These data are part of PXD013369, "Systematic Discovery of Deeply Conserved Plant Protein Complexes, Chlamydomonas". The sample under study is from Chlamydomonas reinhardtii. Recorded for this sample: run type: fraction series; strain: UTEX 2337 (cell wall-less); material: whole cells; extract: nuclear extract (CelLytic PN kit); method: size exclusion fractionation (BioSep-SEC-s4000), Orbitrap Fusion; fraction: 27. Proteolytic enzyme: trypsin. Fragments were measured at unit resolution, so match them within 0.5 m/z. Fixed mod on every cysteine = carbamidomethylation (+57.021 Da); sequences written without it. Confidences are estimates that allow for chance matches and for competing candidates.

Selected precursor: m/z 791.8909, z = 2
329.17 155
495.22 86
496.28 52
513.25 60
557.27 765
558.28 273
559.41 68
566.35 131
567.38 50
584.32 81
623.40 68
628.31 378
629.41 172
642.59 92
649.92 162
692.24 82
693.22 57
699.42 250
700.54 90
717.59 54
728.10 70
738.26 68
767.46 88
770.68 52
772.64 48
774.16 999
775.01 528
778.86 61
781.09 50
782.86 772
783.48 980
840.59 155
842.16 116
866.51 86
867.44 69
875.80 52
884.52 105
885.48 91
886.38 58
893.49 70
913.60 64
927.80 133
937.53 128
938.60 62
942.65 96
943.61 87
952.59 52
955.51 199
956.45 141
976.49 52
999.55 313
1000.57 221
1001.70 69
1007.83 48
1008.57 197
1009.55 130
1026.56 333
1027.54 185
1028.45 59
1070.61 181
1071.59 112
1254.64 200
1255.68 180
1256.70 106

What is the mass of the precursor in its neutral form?
With 1.00728 as the proton mass, (m/z − 1.00728) × 2 = 1581.767 Da.

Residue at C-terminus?
Arginine (R)

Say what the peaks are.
[(329.17, "y3"), (557.27, "y5"), (628.31, "y6"), (699.42, "y7"), (885.48, "y9"), (942.65, "y10"), (999.55, "y11"), (1070.61, "y12"), (1255.68, "y15"), (728.10, "y18++"), (513.25, "b8"), (584.32, "b9"), (884.52, "b13"), (955.51, "b14"), (1026.56, "b15"), (1254.64, "b17"), (495.22, "b8-H2O"), (566.35, "b9-H2O"), (623.40, "b10-H2O"), (767.46, "b12-H2O"), (866.51, "b13-H2O"), (937.53, "b14-H2O"), (1008.57, "b15-H2O"), (782.86, "prec-H2O++"), (558.28, "y5 isotope"), (567.38, "b9-H2O isotope"), (629.41, "y6 isotope"), (700.54, "y7 isotope"), (886.38, "y9 isotope"), (938.60, "b14-H2O isotope"), (956.45, "b14 isotope"), (1000.57, "y11 isotope"), (1009.55, "b15-H2O isotope"), (1027.54, "b15 isotope"), (1071.59, "y12 isotope"), (1256.70, "y15 isotope")]

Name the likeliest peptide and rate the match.
AGAGAGGAAGGSVAAPMPGR
Confidence: 0.99
Alternatives: none in contention

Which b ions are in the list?
b8, b9, b13, b14, b15 and b17.